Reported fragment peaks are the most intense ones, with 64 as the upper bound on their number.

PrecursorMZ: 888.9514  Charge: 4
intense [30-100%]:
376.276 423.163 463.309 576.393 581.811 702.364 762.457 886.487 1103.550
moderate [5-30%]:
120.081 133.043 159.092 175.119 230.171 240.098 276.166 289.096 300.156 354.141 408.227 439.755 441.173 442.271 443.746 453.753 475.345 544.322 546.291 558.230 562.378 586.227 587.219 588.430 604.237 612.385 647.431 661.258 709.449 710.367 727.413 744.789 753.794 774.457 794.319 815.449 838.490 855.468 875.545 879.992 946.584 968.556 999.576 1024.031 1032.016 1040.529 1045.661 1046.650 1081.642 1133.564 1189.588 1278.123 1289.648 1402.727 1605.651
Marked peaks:
- 120.081: F immonium
- 133.043: C(cam) immonium
- 159.092: W immonium
- 175.119: y1
- 230.171: tag ion
- 612.385: y6
- 702.364: b5
- 727.413: y7
- 815.449: b6
- 855.468: y8
- 886.487: b7
- 968.556: y9
- 999.576: b8
- 1032.016: y19-NH3++
- 1040.529: y19++
- 1081.642: y10
- 1133.564: y20++
Sequence: (tmt)-ETGANLAIC(cam)QWGFDDEANHLLLQN(deam)GLPAVR
Reliability: fairly high, 90%
Bonds covered: 12 of 29
Source protein: T-complex protein 1 subunit epsilon (Cct5, Q68FQ0)
Position in protein: 294-323
Neutral mass: 3551.776 Da
Stretches of unproven order: E1-N5, C9-Q10, G12-L20, G25-V29

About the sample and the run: The sample was sourced from Rattus norvegicus. Conditions of this sample: material: adenohypophysis; multiplexed conditions: negative control and GnRH (gonadorelin) treated. The digesting enzyme was trypsin. Acquired on Q Exactive HF with HCD.